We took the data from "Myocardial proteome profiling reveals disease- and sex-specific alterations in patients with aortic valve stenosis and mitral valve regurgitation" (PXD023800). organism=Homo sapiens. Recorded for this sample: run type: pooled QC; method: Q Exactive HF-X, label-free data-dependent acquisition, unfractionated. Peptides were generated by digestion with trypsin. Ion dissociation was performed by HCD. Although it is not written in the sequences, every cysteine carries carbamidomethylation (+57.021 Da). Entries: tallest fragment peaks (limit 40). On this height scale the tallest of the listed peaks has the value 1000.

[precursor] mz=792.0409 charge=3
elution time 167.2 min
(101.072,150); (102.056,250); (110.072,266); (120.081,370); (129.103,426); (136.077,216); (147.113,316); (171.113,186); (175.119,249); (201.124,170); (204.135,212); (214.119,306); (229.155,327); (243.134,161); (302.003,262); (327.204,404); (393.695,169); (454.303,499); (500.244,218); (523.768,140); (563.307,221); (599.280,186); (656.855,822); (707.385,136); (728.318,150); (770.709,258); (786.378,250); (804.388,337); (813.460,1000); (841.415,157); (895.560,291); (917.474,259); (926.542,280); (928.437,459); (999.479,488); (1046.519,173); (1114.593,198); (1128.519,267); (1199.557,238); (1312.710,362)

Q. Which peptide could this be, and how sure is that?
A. KM(+15.99)ELQSALEEAEASLEHEEGK
How sure: high

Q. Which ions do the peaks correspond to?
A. 999.48 -> y9, 928.44 -> y8, 129.10 -> y1-H2O, 804.39 -> b7, 147.11 -> y1, 1128.52 -> y10, 110.07 -> imm. H, 917.47 -> b8, 770.71 -> p-CH4SO+++, 102.06 -> imm. E, 786.38 -> p-NH3+++, 1199.56 -> y11, 500.24 -> y9++, 204.14 -> y2, 599.28 -> y5, 1046.52 -> b9, 393.70 -> b7-H2O++, 841.42 -> y7, 101.07 -> imm. Q, 728.32 -> y6, 523.77 -> b9++

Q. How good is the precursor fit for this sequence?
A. The mass error is +0.1 ppm, as the calculated m/z is 792.0408.

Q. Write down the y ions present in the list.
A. y1, y2, y5, y6, y7, y8, y9, y10 and y11.